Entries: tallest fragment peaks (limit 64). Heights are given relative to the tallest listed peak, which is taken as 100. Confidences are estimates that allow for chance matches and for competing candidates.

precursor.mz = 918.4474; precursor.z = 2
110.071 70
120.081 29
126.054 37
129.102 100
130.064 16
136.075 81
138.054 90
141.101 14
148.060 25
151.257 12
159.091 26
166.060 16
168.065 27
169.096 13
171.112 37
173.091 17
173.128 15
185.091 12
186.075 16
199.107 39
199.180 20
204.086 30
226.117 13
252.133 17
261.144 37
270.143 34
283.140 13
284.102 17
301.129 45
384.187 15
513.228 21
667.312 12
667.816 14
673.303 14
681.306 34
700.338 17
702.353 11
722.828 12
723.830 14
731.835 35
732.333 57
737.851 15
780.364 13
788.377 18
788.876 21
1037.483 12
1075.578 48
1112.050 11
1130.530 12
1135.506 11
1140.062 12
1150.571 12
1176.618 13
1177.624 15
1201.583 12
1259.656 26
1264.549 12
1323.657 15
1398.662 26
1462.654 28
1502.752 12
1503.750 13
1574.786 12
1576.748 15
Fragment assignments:
148.060 y1
261.144 y2
1075.578 y9
1176.618 y10
1323.657 y11
199.107 b2
270.143 b3
384.187 b4
513.228 b5
667.312 b12²⁺
1462.654 b13
731.835 b13²⁺
788.377 b14²⁺
1259.656 y11-CH4SO
1502.752 y13-CH4SO
252.133 b3-H2O
1398.662 b13-CH4SO
722.828 b13-H2O²⁺
171.112 a2
283.140 internal PAN
702.353 internal PTRFAE
120.081 immonium F
667.816 b12²⁺ isotope
732.333 b13²⁺ isotope
788.876 b14²⁺ isotope
1177.624 y10 isotope
1503.750 y13-CH4SO isotope
Rank 1: TPANEM[+15.9949]TPTRFAEIIE
Estimated probability: 99%
Other contenders: none
PTMs: oxidation on M6; Molecular formula: C79H126N20O28S; Monoisotopic mass: 1834.8771 Da; Precursor error: +1.7 ppm; Intensity explained: 41%; Bond coverage: 10 of 15; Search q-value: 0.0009; From protein: Cytosol aminopeptidase (LAP3, P28838); Position in protein: 205-220; Order taken from the database: T1-P2, P8-A12

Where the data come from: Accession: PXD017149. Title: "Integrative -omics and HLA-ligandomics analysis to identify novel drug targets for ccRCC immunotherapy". Sample species: Homo sapiens. Conditions of this sample: material: tumor tissue; clinical group: clear cell renal cell carcinoma; extract: HLA class II peptides (Tü39 and L243 immunoprecipitation). The workflow contained no protease digestion step. Instrument = LTQ Orbitrap; fragmentation = HCD.